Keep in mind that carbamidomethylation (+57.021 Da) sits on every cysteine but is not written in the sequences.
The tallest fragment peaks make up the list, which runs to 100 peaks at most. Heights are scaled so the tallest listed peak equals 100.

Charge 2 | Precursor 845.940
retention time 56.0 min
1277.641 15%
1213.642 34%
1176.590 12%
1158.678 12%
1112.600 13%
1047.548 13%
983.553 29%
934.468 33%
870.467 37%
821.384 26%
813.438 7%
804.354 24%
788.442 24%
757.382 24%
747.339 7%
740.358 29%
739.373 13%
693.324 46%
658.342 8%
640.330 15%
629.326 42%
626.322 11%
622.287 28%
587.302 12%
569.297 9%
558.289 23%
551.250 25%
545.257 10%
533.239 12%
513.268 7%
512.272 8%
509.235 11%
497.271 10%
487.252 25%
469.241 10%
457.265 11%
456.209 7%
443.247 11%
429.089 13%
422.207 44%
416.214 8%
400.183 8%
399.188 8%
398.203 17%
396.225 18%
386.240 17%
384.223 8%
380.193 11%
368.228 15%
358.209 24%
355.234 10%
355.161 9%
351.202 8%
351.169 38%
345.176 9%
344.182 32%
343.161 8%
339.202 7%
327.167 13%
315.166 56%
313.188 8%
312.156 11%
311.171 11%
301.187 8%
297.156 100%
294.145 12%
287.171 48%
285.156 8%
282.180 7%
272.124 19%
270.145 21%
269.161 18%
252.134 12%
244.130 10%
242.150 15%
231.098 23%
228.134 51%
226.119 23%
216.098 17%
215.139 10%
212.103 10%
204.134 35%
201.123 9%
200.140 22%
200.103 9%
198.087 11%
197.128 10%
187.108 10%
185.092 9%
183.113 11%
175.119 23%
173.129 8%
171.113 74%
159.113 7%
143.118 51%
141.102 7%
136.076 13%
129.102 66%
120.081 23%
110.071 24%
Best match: VAGSVTELIQAAEAM[Oxidation]KG 0.99
Calculated mass: 1689.8607 Da
Share of listed intensity explained: 63%
Backbone bonds with an ion: 14 of 16
From protein: Talin-1 (TLN1, Q9Y490)
Residues: 2276-2292
Protein's organism: Homo sapiens
Peak assignments:
143.118,a2
171.113,b2
187.108,y2-NH3
198.087,int(AGS-H2O)
200.140,a3
204.134,y2
216.098,int(AGS)
226.119,int(GSV-H2O)
228.134,b3
244.130,int(GSV)
272.124,int(AAE)
287.171,a4
297.156,b4-H2O
313.188,int(IQA)
315.166,b4
343.161,int(AAEA)
344.182,int(TEL)
345.176,int(GSVT)
351.169,y3
355.234,int(LIQ)
358.209,y4-CH4SO
384.223,int(IQAA)
396.225,b5-H2O
400.183,int(QAAE)
422.207,y4
443.247,int(VTEL)
457.265,int(TELI)
487.252,y5-CH4SO
497.271,b6-H2O
533.239,y5-H2O
551.250,y5
558.289,y6-CH4SO
622.287,y6
629.326,y7-CH4SO
693.324,y7
757.382,y8-CH4SO
804.354,y8-NH3
821.384,y8
870.467,y9-CH4SO
934.468,y9
983.553,y10-CH4SO
1047.548,y10
1112.600,y11-CH4SO
1176.590,y11
1213.642,y12-CH4SO
1277.641,y12

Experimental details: In terms of species, the sample is from Homo sapiens. Experimental condition: clinical group: histologically normal; time: adult; material: platelets; extract: SDS-PAGE gel protein fractionation; method: gel fractionation, LTQ Orbitrap Velos; fraction: 34. The peptide ions were fragmented by HCD.